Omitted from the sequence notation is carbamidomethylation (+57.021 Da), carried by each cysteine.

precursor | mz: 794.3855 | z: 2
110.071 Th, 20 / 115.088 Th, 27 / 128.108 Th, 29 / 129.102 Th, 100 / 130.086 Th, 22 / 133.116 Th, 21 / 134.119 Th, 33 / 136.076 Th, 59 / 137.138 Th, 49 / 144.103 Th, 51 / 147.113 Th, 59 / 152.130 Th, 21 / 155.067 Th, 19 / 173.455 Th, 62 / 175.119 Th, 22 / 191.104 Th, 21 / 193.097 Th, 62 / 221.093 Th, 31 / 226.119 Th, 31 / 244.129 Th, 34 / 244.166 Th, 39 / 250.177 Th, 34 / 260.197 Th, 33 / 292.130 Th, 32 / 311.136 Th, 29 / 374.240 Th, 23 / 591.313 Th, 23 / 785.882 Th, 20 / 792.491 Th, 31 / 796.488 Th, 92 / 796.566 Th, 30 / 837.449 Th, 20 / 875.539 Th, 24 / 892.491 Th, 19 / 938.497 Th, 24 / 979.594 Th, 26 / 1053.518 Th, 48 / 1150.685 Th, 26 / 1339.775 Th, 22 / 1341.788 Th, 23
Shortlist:
#1 GYADKDTGTAAYNLK - 99%
Modified residues: none | Precursor error: -0.8 ppm | Share of listed intensity explained: 45% | Backbone bonds with an ion: 9 of 14 | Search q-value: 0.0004 | Observed mass: 1586.756 Da
Labelled peaks:
y1-18 129.102
y1-17 130.086
imm. Y 136.076
y1 147.113
a2 193.097
b2 221.093
int. TAA-18 226.119
int. TAA 244.129
y2 260.197
b3 292.130
y3 374.240
y11^2 591.313
prec-17^2 785.882
y8 837.449
y9 938.497
y10 1053.518

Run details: Proteins extracted from anaerobic cultures, FASP trypsin digestion (30 kDa filters), desalted; 1 µg peptides on XSelect CSH C18 nanoLC, 90 min gradient, Orbitrap Fusion DDA, HCD MS2 at 30,000 resolution, 5 m/z isolation window. Sample details: organism: mouse cecal microbiota; treatment: 100% U-13C glucose labelling; medium: deoxygenated M9 medium with 0.3 g/L sodium thioglycolate; setting: anaerobic incubation. Protease for the digest: trypsin. Acquired on Orbitrap Fusion Lumos with HCD.